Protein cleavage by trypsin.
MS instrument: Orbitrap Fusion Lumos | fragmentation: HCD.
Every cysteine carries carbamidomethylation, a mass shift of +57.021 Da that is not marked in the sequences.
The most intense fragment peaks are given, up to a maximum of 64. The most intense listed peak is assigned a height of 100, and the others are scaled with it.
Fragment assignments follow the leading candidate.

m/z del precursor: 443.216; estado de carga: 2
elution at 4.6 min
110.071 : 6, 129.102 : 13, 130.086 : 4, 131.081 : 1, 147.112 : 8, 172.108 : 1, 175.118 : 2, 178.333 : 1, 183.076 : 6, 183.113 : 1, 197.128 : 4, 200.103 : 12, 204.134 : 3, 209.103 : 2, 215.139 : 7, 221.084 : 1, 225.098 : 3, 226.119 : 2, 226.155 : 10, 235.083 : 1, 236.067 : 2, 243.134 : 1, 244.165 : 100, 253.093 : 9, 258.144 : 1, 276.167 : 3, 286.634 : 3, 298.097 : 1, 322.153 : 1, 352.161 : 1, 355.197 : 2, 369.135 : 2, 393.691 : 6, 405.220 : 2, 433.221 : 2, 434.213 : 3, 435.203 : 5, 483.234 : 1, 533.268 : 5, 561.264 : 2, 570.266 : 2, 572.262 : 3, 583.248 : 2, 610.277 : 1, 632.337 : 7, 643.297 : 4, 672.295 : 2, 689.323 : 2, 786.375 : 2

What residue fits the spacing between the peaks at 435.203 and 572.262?
The separation is 137.059, consistent with histidine (H) at residue mass 137.059.

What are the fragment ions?
y1 = 147.112 | y3 = 435.203 | y4 = 572.262 | y4++ = 286.634 | y5 = 643.297 | y5++ = 322.153 | b2 = 243.134 | b4++ = 226.119 | y1-H2O = 129.102 | y1-NH3 = 130.086 | y2-NH3 = 258.144 | b4-H2O = 433.221 | a2 = 215.139 | precursor-H2O++ = 434.213 | imm(H) = 110.071

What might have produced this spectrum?
ELAHCQK (very likely)